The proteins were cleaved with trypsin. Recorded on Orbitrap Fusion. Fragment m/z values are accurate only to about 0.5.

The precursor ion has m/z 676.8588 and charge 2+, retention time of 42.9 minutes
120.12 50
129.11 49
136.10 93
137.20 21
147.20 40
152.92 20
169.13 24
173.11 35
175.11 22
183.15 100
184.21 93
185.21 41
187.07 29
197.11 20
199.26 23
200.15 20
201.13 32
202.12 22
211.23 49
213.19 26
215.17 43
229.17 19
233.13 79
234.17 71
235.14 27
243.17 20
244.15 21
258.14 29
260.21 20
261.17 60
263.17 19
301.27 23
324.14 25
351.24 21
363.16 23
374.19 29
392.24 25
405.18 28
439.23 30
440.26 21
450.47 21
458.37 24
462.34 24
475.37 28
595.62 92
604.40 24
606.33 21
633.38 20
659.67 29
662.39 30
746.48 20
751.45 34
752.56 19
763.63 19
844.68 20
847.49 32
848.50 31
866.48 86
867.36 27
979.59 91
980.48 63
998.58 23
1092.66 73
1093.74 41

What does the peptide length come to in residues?
11 residues in total.

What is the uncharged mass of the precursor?
The neutral mass is 1351.703 Da, from (m/z − 1.00728) × 2.

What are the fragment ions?
m/z 120.12: imm. F
m/z 129.11: y1-H2O
m/z 147.20: y1
m/z 260.21: y2
m/z 374.19: b3 or y3
m/z 595.62: y10++
m/z 633.38: y5-NH3
m/z 866.48: y7
m/z 867.36: y7 isotope
m/z 979.59: y8
m/z 980.48: y8 isotope

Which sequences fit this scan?
YIPLSEFENIK
ID confidence: 0.90
Also possible: YPILSEFENIK 0.05
The order of two neighbouring residues is in doubt.

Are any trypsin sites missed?
No.

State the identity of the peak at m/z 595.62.
Ion: y10++. m/z: 595.62. Corresponds to the last 10 residues (IPLSEFENIK), charge 2+.

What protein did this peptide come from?
Lipoyl synthase (lipA, P57357), residues 274 to 284.

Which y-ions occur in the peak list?
y1, y2, y7, y8 and y10.